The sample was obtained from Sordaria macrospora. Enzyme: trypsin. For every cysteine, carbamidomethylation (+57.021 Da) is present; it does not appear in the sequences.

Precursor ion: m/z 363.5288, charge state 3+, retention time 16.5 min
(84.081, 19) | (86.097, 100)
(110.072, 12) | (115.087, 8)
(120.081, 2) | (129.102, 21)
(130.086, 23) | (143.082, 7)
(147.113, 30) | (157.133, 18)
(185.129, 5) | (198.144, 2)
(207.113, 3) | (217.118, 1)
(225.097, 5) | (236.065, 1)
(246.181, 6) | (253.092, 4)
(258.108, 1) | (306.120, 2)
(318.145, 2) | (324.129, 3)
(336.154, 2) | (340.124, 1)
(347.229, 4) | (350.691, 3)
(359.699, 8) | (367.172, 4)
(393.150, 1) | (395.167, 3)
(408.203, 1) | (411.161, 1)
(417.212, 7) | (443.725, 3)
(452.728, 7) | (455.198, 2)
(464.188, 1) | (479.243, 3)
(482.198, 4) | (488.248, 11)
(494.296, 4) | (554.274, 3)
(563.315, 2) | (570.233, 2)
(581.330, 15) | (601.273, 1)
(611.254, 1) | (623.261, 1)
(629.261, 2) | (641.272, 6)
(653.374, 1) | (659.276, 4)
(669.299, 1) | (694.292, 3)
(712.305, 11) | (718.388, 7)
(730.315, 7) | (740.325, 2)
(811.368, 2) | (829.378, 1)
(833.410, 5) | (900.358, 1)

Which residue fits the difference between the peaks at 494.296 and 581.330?
The gap comes to 87.034. The residue that fits is serine (S), residue mass 87.032.

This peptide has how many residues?
A total of 10 residues.

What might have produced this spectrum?
LAADHSFTVK
Conf.: confident
Close rivals: none in contention

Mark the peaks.
84.081,immonium K-NH3
86.097,immonium L/I
110.072,immonium H
115.087,int. AA-CO
120.081,immonium F
129.102,y1-H2O
130.086,y1-NH3
143.082,int. AA
147.113,y1
157.133,a2
185.129,b2
225.097,int. HS
246.181,y2
253.092,int. DH
258.108,int. AAD
318.145,int. SFT-H2O
324.129,int. ADH
336.154,int. SFT
340.124,int. DHS
347.229,y3
350.691,y6-H2O^2+
359.699,y6^2+
395.167,int. AADH
408.203,y7-H2O^2+
411.161,int. ADHS
417.212,y7^2+
443.725,y8-H2O^2+
452.728,y8^2+
479.243,y9-H2O^2+
488.248,y9^2+
494.296,y4
563.315,y5-H2O
581.330,y5
718.388,y6
833.410,y7

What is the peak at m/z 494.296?
At m/z 494.296 the ion is y4, which denotes the last 4 residues (FTVK), charge 1+.